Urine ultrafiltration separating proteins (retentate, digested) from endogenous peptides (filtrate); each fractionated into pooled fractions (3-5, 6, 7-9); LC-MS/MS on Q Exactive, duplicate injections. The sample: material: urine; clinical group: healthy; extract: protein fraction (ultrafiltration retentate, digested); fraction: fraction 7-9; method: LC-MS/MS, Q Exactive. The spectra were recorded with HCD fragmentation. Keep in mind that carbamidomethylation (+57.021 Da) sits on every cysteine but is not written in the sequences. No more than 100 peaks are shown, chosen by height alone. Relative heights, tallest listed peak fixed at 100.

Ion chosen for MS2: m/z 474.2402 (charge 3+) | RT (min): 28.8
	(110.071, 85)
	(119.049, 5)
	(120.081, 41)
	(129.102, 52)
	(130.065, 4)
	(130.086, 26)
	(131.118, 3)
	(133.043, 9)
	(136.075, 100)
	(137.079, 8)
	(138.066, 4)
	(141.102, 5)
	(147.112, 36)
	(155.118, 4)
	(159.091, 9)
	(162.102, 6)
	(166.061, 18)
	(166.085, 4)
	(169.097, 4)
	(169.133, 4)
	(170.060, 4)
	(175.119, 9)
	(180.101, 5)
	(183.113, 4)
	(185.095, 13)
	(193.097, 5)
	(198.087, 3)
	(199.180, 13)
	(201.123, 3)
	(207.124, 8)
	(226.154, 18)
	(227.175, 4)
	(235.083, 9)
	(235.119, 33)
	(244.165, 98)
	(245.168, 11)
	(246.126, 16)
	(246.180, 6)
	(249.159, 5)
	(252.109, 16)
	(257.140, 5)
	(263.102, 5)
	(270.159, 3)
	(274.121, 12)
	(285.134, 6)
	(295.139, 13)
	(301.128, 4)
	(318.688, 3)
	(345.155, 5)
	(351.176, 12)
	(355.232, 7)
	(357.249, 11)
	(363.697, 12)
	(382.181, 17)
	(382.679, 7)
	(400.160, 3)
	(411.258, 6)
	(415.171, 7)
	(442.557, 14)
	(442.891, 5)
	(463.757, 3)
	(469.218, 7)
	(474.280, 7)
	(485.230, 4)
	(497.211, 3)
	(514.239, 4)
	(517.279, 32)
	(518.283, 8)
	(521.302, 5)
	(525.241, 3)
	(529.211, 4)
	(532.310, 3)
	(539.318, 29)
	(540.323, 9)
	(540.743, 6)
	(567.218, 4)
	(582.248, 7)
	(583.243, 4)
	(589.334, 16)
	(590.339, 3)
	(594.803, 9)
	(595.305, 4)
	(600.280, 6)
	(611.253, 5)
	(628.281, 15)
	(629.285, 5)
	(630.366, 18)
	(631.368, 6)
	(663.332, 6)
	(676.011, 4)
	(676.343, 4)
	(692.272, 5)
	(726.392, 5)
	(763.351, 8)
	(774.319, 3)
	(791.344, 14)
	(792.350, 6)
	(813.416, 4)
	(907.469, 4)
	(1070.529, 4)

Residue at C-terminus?
Lysine (K)

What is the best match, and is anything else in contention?
VNHYGGYLCLPK, firm

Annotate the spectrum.
Y immonium	136.075
y2	244.165
H immonium	110.071
y1-18	129.102
y1	147.112
y4	517.279
y1-17	130.086
y2-18	226.154
y5	630.366
NH internal	252.109
LC-28 internal	246.126
b6	628.281
b7	791.344
LC internal	274.121
b3	351.176
y2 M+1	245.168
y3	357.249
C(cam) immonium	133.043
y4 M+1	518.283
a7	763.351
Y immonium M+1	137.079
NHY internal	415.171
y5 M+1	631.368
b7 M+1	792.350
b6 M+1	629.285
b6-17	611.253
HY internal	301.128
y8	907.469
b4	514.239
y9	1070.529
b4-17	497.211
b7-17	774.319

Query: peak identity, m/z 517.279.
The peak at m/z 517.279 is assigned to y4, which represents the last 4 residues (CLPK), charge 1+.

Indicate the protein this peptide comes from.
EGF-containing fibulin-like extracellular matrix protein 1 (EFEMP1, Q12805), residues 62 to 73.

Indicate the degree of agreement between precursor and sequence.
Theoretical m/z = 474.2396, thus error = +1.3 ppm.